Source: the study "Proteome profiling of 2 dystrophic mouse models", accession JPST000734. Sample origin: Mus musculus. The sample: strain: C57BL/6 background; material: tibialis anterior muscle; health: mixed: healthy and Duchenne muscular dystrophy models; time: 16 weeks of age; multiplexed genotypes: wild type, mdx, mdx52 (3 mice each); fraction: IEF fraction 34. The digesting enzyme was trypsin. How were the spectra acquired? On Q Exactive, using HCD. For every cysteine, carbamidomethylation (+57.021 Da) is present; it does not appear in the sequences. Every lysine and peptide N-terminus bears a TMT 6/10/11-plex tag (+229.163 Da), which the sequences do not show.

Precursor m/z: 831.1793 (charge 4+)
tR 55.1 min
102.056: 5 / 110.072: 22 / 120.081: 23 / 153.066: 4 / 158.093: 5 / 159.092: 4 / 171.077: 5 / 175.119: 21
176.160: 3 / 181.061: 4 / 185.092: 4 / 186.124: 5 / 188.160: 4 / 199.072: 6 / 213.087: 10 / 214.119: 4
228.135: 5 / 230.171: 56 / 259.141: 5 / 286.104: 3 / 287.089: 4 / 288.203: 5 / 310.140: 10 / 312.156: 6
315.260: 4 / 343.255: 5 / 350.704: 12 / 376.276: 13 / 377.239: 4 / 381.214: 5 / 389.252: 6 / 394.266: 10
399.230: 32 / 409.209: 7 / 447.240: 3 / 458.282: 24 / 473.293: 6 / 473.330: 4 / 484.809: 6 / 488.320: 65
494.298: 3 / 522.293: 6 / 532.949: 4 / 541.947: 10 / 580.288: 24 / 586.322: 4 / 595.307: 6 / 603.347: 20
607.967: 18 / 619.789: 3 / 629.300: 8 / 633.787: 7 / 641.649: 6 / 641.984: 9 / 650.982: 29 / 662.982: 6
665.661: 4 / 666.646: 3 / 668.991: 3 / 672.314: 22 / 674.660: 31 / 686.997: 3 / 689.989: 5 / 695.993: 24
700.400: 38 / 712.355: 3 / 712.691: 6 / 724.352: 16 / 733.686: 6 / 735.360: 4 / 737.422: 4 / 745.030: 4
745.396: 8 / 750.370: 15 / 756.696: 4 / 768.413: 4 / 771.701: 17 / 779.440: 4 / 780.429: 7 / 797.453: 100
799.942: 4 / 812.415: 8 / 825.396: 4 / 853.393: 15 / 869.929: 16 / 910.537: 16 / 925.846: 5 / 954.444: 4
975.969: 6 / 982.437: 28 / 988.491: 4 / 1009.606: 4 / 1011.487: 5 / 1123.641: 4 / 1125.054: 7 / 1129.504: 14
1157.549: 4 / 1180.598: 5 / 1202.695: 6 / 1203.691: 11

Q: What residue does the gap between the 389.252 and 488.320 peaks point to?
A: The separation is 99.068, consistent with valine (V) at residue mass 99.068.

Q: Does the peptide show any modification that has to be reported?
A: Yes. Modification list: dioxidation on W2 and oxidation on M10.

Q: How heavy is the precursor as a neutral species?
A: (m/z − 1.00728) × 4 = 3320.688 Da.

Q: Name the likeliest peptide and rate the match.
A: FW(+31.99)EEEFHKDM(+15.99)EALNVLPPDVLTR
Posterior probability: 90%
Also possible: none

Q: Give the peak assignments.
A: 102.056 (E immonium) | 110.072 (H immonium) | 120.081 (F immonium) | 158.093 (y1-NH3) | 159.092 (W immonium) | 175.119 (y1) | 185.092 (int PD-CO) | 186.124 (y3-H2O++) | 213.087 (int PD) | 214.119 (int NV) | 228.135 (int LN) | 230.171 (cleaved tag) | 259.141 (y2-NH3) | 310.140 (int PPD) | 312.156 (int PDV) | 350.704 (y6++) | 377.239 (b1) | 389.252 (y3) | 399.230 (y7++) | 409.209 (int PPDV) | 473.293 (int KD) | 488.320 (y4) | 522.293 (int PPDVL) | 541.947 (b8+++) | 580.288 (b9+++) | 586.322 (y5-NH3) | 595.307 (b2) | 603.347 (y5) | 629.300 (b10+++) | 633.787 (b7++) | 672.314 (b11+++) | 695.993 (b12+++) | 700.400 (y6) | 724.352 (b3) | 733.686 (b13+++) | 771.701 (b14+++) | 779.440 (y7-H2O) | 780.429 (y7-NH3) | 797.453 (y7) | 812.415 (b8++) | 825.396 (a4) | 853.393 (b4) | 869.929 (b9++) | 910.537 (y8) | 954.444 (a5) | 982.437 (b5) | 1009.606 (y9) | 1123.641 (y10) | 1129.504 (b6)

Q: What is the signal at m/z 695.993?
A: For m/z 695.993, the assignment is b12+++: the first 12 residues (FWEEEFHKDMEA), charge 3+.

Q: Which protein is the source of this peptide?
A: Cysteine--tRNA ligase, cytoplasmic (Cars1, Q9ER72), residues 301 to 323.

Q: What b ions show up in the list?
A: b1, b2, b3, b4, b5, b6, b7, b8, b9, b10, b11, b12, b13 and b14.